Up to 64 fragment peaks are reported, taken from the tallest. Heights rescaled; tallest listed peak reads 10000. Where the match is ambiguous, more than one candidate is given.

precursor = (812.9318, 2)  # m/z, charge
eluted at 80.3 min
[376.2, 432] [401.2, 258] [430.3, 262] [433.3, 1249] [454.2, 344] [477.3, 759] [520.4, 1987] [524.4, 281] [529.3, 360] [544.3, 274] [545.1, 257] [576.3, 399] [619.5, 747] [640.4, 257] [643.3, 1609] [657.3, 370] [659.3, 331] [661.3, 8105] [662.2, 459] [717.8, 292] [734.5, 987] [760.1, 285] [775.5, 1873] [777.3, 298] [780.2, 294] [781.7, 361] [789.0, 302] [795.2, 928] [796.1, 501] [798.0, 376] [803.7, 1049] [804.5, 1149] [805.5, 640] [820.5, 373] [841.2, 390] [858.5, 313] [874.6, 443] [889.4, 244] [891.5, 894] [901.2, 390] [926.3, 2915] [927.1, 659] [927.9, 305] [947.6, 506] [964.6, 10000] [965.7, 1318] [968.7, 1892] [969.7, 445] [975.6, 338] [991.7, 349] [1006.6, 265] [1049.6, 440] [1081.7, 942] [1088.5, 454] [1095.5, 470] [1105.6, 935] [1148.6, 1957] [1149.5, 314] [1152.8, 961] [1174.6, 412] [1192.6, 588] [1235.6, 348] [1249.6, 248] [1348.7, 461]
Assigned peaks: 520.4 y3, 968.7 y7, 433.3 y2, 734.5 y5, 1152.8 y9, 1081.7 y8, 1105.6 b10, 891.5 b8, 619.5 y4, 1192.6 b11, 1088.5 b10-NH3, 969.7 y7+i, 874.6 b8-NH3, 376.2 y1, 1174.6 b11-H2O, 820.5 b7, 657.3 b6, 544.3 b5, 1006.6 b9, 640.4 b6-NH3, 1249.6 b12
Rank 1: VQNMALYADVSGK(+229.16)
Chance of being right: 99%
Alternatives: -
Molecular formula: C68[13C]4H118N17[15N]O22S
Theoretical neutral mass: 1623.8493 Da
Precursor error: -0.2 ppm
Intensity explained: 26%
Bond coverage: 9 of 12
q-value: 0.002
Protein match: Translocon-associated protein subunit delta (Ssr4, Q62186)
Location: 60-72

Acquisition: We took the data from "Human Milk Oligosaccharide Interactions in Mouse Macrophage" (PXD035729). Sample: Mus musculus. Recorded for this sample: strain: RAW 264.7; material: macrophage cells; extract: streptavidin enrichment of probe-crosslinked proteins. Protein cleavage by trypsin. Fragmented using CID. Low-resolution MS/MS; allow 0.5 m/z on fragment masses.